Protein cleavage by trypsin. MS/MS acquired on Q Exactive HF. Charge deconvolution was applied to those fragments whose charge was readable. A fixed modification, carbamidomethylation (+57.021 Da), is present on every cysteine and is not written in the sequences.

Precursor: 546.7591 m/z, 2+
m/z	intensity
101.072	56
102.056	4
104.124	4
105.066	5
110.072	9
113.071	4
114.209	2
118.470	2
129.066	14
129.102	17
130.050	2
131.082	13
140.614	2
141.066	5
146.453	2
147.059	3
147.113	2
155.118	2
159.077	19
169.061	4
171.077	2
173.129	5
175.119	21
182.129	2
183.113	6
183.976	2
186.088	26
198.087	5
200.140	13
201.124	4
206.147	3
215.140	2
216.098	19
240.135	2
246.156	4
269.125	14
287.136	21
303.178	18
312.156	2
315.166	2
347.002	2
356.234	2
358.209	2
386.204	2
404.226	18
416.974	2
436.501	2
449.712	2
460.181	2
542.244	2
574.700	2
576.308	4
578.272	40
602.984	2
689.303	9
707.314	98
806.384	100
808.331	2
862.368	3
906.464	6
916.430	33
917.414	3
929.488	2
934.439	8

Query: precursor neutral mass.
1091.504 Da; that is (m/z − 1.00728) times 2.

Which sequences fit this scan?
KEQEQM(ox)QR
Est. probability: 0.95
Also possible: -

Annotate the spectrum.
175.119 y1, 303.178 y2, 578.272 y4, 707.314 y5, 386.204 b3, 689.303 y5-H2O, 240.135 b2-H2O, 358.209 a3, 101.072 imm. Q, 102.056 imm. E

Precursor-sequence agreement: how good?
Error +0.6 ppm vs. calculated m/z 546.7588.

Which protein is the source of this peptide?
Neurabin-1 (Ppp1r9a, H3BJD6), residues 1270 to 1277.

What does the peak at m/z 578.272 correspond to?
Peak m/z 578.272 -> y4: the last 4 residues (QMQR), charge 1+.

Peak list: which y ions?
y1, y2, y4 and y5.